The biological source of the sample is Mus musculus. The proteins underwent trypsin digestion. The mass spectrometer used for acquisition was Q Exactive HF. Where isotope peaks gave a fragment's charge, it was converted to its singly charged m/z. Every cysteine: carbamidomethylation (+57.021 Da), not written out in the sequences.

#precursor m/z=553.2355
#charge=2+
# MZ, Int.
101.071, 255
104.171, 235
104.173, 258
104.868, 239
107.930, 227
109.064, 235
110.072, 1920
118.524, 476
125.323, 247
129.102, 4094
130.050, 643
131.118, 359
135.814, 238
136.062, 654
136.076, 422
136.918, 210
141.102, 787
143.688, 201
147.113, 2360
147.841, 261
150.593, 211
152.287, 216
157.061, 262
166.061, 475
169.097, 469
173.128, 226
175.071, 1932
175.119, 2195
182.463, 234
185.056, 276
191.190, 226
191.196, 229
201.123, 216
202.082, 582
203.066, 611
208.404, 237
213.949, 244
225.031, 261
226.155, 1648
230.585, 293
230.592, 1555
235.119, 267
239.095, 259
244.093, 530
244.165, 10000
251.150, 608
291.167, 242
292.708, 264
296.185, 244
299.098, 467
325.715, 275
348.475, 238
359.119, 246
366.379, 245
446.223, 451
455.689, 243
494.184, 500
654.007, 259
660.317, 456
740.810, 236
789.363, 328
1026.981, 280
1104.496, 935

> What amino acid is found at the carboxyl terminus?
It is lysine (K).

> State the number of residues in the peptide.
Its length is 10 residues.

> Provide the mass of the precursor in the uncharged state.
The neutral mass is 1104.456 Da, from (m/z − 1.00728) × 2.

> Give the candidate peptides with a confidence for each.
DSNEDVSDPK [0.99]

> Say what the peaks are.
y1-H2O at 129.102; y1 at 147.113; a2 at 175.071; b2-H2O at 185.056; b2 at 203.066; y2-H2O at 226.155; y2 at 244.165; b3-H2O at 299.098; int NED at 359.119; y4 at 446.223; y6 at 660.317; y7 at 789.363

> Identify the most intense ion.
The ion y2 accounts for m/z 244.165: the last 2 residues (PK), charge 1+.